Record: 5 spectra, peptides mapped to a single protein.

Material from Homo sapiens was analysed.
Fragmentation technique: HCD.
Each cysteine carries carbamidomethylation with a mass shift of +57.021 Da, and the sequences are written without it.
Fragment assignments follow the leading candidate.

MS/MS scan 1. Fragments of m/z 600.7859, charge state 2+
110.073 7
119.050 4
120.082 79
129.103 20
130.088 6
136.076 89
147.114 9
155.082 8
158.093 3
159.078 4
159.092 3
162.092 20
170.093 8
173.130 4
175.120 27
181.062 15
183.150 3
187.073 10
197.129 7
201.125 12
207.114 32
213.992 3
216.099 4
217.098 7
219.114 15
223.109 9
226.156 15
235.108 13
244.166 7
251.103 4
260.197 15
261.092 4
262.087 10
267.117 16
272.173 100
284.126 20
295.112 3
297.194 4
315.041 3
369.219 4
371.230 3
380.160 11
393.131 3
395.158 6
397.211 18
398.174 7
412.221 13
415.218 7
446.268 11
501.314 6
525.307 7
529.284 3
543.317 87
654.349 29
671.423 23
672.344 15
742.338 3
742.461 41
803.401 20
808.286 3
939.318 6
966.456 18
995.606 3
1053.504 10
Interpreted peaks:
y(1) 147.114
y(2) 260.197
y(4) 446.268
y(5) 543.317
y(7) 803.401
y(8) 966.456
y(9) 1053.504
b(2) 235.108
b(3) 398.174
y(1)-H2O 129.103
y(1)-NH3 130.088
y(3)-H2O 371.230
y(5)-H2O 525.307
y(6)-H2O 654.349
b(2)-H2O 217.098
b(3)-H2O 380.160
a(2) 207.114
internal PG 155.082
internal GE-CO 159.078
internal GE 187.073
internal SY-CO 223.109
internal SY 251.103
internal ME 261.092
internal YM-CO 267.117
internal EPG 284.126
internal YM 295.112
internal PGEL 397.211
imm. F 120.082
imm. Y 136.076
Best match: FSYMEPGELK
Certainty: very strong
Other possibilities: none

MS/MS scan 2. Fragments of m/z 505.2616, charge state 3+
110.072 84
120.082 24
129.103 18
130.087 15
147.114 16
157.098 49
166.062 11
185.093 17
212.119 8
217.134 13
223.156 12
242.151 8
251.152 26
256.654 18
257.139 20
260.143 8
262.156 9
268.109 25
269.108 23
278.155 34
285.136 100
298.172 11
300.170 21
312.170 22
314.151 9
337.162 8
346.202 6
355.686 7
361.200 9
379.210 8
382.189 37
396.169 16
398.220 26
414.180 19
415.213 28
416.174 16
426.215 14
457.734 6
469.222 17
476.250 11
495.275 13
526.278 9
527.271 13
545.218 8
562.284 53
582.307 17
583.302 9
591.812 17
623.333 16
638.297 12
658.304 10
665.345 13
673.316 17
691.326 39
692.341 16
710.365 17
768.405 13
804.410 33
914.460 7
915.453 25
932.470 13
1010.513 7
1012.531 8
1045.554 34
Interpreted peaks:
y(1) 147.114
y(2) 278.155
y(3) 415.213
y(4) 562.284
y(5) 691.326
y(6) 804.410
y(7) 932.470
y(8) 1045.554
y(9) 2+ 591.812
y(10) 2+ 665.345
y(11) 3+ 476.250
b(2) 185.093
b(4) 469.222
b(5) 582.307
b(6) 710.365
b(6) 2+ 355.686
y(1)-H2O 129.103
y(1)-NH3 130.087
y(2)-H2O 260.143
y(5)-H2O 673.316
y(5)-H2O 2+ 337.162
y(7)-H2O 914.460
y(7)-H2O 2+ 457.734
y(9)-NH3 2+ 583.302
b(3)-H2O 314.151
a(2) 157.098
internal HL-CO 223.156
internal LQ 242.151
internal HL 251.152
internal FH-CO 257.139
internal HM 269.108
internal FH 285.136
internal HLQ 379.210
internal PFH 382.189
internal EFH-H2O 396.169
internal FHL 398.220
internal EFH 414.180
internal PFHL 495.275
internal FHLQ 526.278
internal EFHM 545.218
internal PFHLQ 623.333
imm. H 110.072
imm. F 120.082
Best match: SPFHLQLEFHMK
Certainty: very strong
Other possibilities: none

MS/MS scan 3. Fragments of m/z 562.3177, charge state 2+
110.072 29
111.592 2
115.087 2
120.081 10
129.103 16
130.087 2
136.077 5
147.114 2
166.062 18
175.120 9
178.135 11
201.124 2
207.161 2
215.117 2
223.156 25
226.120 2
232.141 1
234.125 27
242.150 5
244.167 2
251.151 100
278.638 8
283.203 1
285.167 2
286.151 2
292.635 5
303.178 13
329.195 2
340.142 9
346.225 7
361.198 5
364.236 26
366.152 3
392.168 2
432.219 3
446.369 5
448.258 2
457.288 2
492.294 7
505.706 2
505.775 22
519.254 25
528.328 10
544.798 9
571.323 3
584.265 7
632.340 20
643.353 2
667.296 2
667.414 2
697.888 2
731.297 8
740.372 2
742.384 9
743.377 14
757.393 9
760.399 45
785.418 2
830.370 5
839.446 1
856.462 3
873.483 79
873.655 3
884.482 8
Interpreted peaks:
y(1) 175.120
y(2) 232.141
y(3) 303.178
y(4) 432.219
y(5) 519.254
y(6) 632.340
y(7) 760.399
y(8) 873.483
y(9) 2+ 505.775
b(2) 251.151
b(3) 364.236
b(4) 492.294
y(2)-NH3 215.117
y(3)-H2O 285.167
y(3)-NH3 286.151
y(7)-H2O 742.384
y(7)-NH3 743.377
y(8)-NH3 856.462
b(3)-H2O 346.225
a(2) 223.156
internal IS 201.124
internal LQ 242.150
imm. H 110.072
Best match: LHLQISEAGR
Certainty: very strong
Other possibilities: none

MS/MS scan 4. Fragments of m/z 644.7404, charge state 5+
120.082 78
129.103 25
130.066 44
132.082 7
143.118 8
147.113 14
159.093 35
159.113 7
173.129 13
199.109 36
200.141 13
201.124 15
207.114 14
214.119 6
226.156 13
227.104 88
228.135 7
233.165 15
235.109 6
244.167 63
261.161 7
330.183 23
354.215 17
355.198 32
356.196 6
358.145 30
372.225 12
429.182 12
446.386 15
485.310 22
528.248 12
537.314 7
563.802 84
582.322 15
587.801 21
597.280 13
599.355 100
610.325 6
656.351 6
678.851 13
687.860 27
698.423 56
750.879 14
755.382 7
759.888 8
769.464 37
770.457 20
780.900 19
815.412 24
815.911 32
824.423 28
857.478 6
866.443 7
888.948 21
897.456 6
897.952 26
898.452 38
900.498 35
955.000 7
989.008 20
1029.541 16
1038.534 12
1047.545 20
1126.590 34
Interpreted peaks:
y(1) 147.113
y(2) 244.167
y(3) 372.225
y(4) 485.310
y(5) 599.355
y(6) 698.423
y(7) 769.464
y(8) 900.498
y(9) 1029.541
y(10) 1126.590
y(10) 2+ 563.802
b(9) 2+ 587.801
b(11) 2+ 687.860
b(12) 2+ 780.900
b(13) 2+ 824.423
b(14) 2+ 897.952
b(17) 2+ 1047.545
y(1)-H2O 129.103
y(2)-H2O 226.156
y(3)-H2O 354.215
y(3)-NH3 355.198
y(5)-NH3 582.322
b(11)-H2O 2+ 678.851
b(13)-H2O 2+ 815.412
b(13)-NH3 2+ 815.911
b(14)-H2O 2+ 888.948
b(16)-H2O 2+ 989.008
b(17)-H2O 2+ 1038.534
internal IS-CO 173.129
internal PE-CO 199.109
internal NI-CO 200.141
internal IS 201.124
internal SF-CO 207.114
internal VN 214.119
internal PE 227.104
internal NI 228.135
internal FI-CO 233.165
internal SF 235.109
internal FI 261.161
internal NIQ 356.196
internal PEM 358.145
internal PEMA 429.182
internal PEMAV 528.248
imm. F 120.082
imm. W 159.093
b(14) 2+ isotope 898.452
Best match: M(+15.99)KEKREDLQISWSFISVPEMAVNIQPK
Certainty: very strong
Other possibilities: none

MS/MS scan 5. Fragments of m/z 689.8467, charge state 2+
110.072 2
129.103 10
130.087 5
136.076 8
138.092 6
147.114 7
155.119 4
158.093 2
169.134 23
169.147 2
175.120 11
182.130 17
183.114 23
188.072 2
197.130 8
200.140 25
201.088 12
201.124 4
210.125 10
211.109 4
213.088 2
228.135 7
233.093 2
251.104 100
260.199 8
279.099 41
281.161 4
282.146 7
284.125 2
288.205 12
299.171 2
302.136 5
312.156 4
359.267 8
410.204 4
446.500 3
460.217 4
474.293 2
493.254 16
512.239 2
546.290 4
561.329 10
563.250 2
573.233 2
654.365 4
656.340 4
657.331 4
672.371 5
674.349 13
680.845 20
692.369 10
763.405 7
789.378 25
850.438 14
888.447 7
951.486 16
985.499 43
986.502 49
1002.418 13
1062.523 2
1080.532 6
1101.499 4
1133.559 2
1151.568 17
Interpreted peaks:
y(1) 147.114
y(2) 260.199
y(3) 359.267
y(4) 474.293
y(5) 561.329
y(6) 692.369
y(7) 763.405
y(8) 850.438
y(9) 951.486
y(10) 1080.532
y(11) 1151.568
b(2) 228.135
b(3) 299.171
y(1)-H2O 129.103
y(1)-NH3 130.087
y(10)-H2O 1062.523
y(11)-H2O 1133.559
b(2)-H2O 210.125
b(2)-NH3 211.109
b(3)-H2O 281.161
b(3)-NH3 282.146
b(4)-H2O 410.204
b(5)-NH3 512.239
b(10)-H2O 1002.418
b(11)-H2O 1101.499
a(2) 200.140
parent-H2O 2+ 680.845
internal AET-H2O 284.125
internal AET 302.136
Best match: QVAETSAMSDVLK
Certainty: strong
Other possibilities: none

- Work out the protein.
  C2 domain-containing protein 2 (C2CD2, Q9Y426).

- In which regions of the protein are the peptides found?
  SPFHLQLEFHMK (159-170), MKEKREDLQISWSFISVPEMAVNIQPK (169-195), QVAETSAMSDVLK (201-213), LHLQISEAGR (327-336), FSYMEPGELK (382-391).

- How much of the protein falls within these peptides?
  Coverage by residue: 70 of 696 (10%).